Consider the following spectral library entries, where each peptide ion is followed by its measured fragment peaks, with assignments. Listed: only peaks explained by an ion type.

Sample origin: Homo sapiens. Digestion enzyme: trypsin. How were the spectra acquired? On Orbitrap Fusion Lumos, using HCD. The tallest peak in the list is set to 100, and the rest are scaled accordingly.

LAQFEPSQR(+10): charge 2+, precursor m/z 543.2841
120.08:3 = Imm-F | 157.13:21 = a2 | 185.13:24 = b2 | 200.10:11 = int. AQ | 248.14:5 = int. QF-CO
249.14:12 = y4²⁺ | 259.11:5 = int. FE-H2O | 276.13:4 = int. QF | 277.12:3 = int. FE | 313.19:20 = b3
347.17:3 = int. AQF | 387.16:3 = int. QFE-H2O | 400.22:4 = y3 | 405.18:4 = int. QFE | 442.22:41 = y7-H2O²⁺
451.23:3 = y7²⁺ | 460.26:2 = b4 | 497.27:100 = y4 | 608.30:6 = y5-H2O | 626.31:37 = y5
773.38:88 = b7 | 883.43:3 = b8-H2O | 884.42:15 = b8-NH3 | 901.44:34 = b8 | 972.48:15 = y8
Assignment confidence: firm, 99%

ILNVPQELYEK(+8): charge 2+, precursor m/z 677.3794
136.08:8 = Imm-Y | 137.12:5 = y1-H2O | 155.13:3 = y1 | 186.12:14 = int. NV-CO | 199.18:31 = a2
200.14:2 = int. LN-CO | 214.12:4 = int. NV | 226.12:6 = int. PQ | 227.18:24 = b2 | 228.13:18 = int. LN
327.20:5 = int. LNV | 341.22:41 = b3 | 355.16:9 = int. PQE | 412.29:8 = a4 | 440.29:3 = b4
447.24:6 = y3 | 457.74:7 = y7²⁺ | 468.25:11 = int. PQEL | 631.31:6 = int. PQELY | 689.36:5 = y5
760.36:7 = int. PQELYE | 800.39:3 = y6-NH3 | 914.47:100 = y7 | 1013.54:10 = y8 | 1110.55:4 = y9-NH3
1127.57:30 = y9 | 1240.67:4 = y10
Assignment confidence: firm, 99%

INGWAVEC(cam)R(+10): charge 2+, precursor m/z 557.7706
159.09:13 = Imm-W | 172.07:3 = int. NG | 185.13:8 = y1 | 200.14:5 = a2 | 211.11:10 = b2-NH3
228.13:19 = b2 | 244.11:4 = int. GW | 285.16:16 = b3 | 315.14:3 = int. GWA | 345.16:23 = y2
358.15:5 = int. NGW | 429.19:6 = int. NGWA | 474.20:21 = y3 | 549.26:3 = precursor-NH3²⁺ | 573.27:42 = y4
644.31:100 = y5 | 830.39:20 = y6 | 887.41:86 = y7 | 984.43:10 = y8-NH3 | 1001.45:40 = y8
Assignment confidence: firm, 99%

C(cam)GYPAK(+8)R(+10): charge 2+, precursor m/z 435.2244
133.04:10 = a1 | 136.08:24 = Imm-Y | 141.10:5 = int. PA-CO | 169.10:2 = int. PA | 185.13:19 = y1
190.06:8 = a2 | 200.05:3 = b2-H2O | 218.06:41 = b2 | 245.17:16 = y4²⁺ | 305.21:3 = int. PAK(+8)
321.24:2 = y2 | 326.70:3 = y5²⁺ | 353.13:8 = a3 | 381.12:17 = b3 | 392.27:8 = y3
489.33:100 = y4 | 652.39:18 = y5 | 709.41:23 = y6
Assignment confidence: firm, 99%

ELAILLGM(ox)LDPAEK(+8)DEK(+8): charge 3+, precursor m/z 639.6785
137.12:11 = y1-H2O | 157.13:19 = int. LA-CO | 185.13:18 = int. LA | 199.18:20 = int. IL-CO | 205.06:12 = int. GM(ox)
215.14:62 = a2 | 227.18:12 = int. IL | 243.13:27 = b2 | 266.16:16 = y2-H2O | 284.17:18 = y2
296.16:16 = b3-H2O | 298.21:17 = int. LAI | 314.17:21 = b3 | 318.15:13 = int. LGM(ox) | 409.24:26 = b4-H2O
416.72:9 = y7²⁺ | 433.18:12 = int. GM(ox)LD | 522.33:7 = b5-H2O | 535.31:12 = y4 | 600.81:11 = y11-CH4SO²⁺
632.81:36 = y11²⁺ | 657.35:19 = y12-CH4SO²⁺ | 689.35:43 = y12²⁺ | 713.89:11 = y13-CH4SO²⁺ | 735.39:8 = y6
745.89:41 = y13²⁺ | 802.43:7 = y14²⁺ | 802.94:8 = y14²⁺ M+1 | 832.44:100 = y7 | 837.96:12 = y15²⁺
947.47:30 = y8 | 1060.55:26 = y9 | 1200.61:10 = y11-CH4SO | 1264.61:25 = y11 | 1377.69:7 = y12
Assignment confidence: firm, 99%